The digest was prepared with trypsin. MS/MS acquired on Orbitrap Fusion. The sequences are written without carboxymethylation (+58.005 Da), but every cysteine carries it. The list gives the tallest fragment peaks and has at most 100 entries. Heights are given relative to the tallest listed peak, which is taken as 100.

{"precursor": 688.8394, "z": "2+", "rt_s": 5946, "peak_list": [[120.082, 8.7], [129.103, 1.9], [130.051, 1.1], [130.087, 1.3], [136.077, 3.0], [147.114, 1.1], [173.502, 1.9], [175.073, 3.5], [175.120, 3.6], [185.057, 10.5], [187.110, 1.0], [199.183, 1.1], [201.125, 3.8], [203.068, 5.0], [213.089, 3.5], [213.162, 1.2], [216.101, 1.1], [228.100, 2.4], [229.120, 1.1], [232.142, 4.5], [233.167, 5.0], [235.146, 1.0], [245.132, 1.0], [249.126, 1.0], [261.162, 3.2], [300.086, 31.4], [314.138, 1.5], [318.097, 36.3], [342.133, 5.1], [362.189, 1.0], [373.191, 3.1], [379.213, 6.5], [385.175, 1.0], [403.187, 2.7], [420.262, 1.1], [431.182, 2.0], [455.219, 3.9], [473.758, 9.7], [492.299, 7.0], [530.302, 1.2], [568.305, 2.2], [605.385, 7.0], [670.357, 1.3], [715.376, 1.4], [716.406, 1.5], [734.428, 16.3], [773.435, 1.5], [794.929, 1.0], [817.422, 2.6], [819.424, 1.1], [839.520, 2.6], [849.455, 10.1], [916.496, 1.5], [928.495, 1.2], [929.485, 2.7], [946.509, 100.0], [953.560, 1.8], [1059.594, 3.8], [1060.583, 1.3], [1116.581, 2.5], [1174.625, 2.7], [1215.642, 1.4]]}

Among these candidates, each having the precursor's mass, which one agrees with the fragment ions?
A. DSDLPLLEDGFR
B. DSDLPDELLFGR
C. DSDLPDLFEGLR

Choose B, DSDLPDELLFGR. Match counts for b and y ions: 11 for A, 15 for B and 11 for C.

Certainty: secure, 99%
Interpreted peaks: 175.120 = y1; 232.142 = y2; 379.213 = y3; 492.299 = y4; 605.385 = y5; 734.428 = y6; 849.455 = y7; 946.509 = y8; 473.758 = y8 2+; 1059.594 = y9; 530.302 = y9 2+; 1174.625 = y10; 203.068 = b2; 318.097 = b3; 431.182 = b4; 362.189 = y3-NH3; 928.495 = y8-H2O; 929.485 = y8-NH3; 185.057 = b2-H2O; 300.086 = b3-H2O; 175.073 = a2; 403.187 = a4; 201.125 = DL-CO internal; 213.089 = PD internal; 229.120 = DL internal; 233.167 = LF-CO internal; 261.162 = LF internal; 342.133 = PDE internal; 455.219 = LPDE internal; 568.305 = PDELL internal; 715.376 = PDELLF internal; 120.082 = immonium F